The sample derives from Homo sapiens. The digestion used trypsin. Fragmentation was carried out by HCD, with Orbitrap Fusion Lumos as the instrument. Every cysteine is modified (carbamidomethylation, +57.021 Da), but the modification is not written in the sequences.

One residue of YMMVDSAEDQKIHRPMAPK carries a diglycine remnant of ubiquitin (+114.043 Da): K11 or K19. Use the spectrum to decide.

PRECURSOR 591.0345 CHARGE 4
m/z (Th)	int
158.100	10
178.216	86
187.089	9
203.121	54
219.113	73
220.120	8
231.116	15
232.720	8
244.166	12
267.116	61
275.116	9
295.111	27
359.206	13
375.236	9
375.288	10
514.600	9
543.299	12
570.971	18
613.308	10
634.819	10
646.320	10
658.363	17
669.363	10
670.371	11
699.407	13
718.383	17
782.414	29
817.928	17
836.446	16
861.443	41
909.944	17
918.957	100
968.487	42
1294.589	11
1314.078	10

When tested against y2+ at 244.166, y6+ at 699.407 and y7+ at 836.446, the placement at K11 holds and the placement at K19 does not. The location is K11: YMMVDSAEDQK(gg)IHRPMAPK.

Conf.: 0.99
Marked peaks: [(203.121, "internal-MV-CO"), (231.116, "internal-MV"), (244.166, "y2+"), (267.116, "a2+"), (295.111, "b2+"), (543.299, "y5+"), (699.407, "y6+"), (782.414, "y12++"), (817.928, "y13++"), (836.446, "y7+"), (861.443, "y14++"), (909.944, "y15-H2O++"), (918.957, "y15++"), (968.487, "y16++")]